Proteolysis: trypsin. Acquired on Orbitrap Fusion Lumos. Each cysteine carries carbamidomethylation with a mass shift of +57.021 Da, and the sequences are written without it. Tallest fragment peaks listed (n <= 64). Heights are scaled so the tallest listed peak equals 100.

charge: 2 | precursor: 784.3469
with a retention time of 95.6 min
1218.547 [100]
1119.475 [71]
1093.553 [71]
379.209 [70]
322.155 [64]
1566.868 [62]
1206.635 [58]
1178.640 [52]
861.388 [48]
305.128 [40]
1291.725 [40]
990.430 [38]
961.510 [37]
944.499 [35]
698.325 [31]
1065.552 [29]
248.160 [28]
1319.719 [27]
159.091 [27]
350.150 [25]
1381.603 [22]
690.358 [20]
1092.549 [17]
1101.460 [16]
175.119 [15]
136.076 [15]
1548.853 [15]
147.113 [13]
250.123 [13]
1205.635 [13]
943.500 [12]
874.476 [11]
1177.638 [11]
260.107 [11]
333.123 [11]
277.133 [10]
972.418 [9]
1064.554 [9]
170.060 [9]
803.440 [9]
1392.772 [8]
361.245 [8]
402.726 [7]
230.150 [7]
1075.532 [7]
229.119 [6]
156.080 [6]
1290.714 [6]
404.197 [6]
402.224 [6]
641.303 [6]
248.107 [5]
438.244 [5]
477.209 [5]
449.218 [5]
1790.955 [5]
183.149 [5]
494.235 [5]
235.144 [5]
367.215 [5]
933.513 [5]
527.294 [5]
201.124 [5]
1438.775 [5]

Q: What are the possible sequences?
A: WYVEEYGFDGFR (99%)

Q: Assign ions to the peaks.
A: 1218.547 y10, 1119.475 y9, 379.209 y3, 322.155 a2, 861.388 y7, 990.430 y8, 698.325 y6, 159.091 Imm-W, 350.150 b2, 1381.603 y11, 1101.460 y9-H2O, 175.119 y1, 136.076 Imm-Y, 972.418 y8-H2O, 229.119 internal VE, 641.303 y5, 477.209 y4-NH3, 449.218 b3, 494.235 y4, 201.124 internal VE-CO
Likely interfering peptide: RIEQYIASMLLTK [z=2] - 147.113 y1, 248.160 y2, 361.245 y3, 527.294 b4, 690.358 b5, 803.440 b6, 874.476 b7, 961.510 b8, 1092.549 b9, 1205.635 b10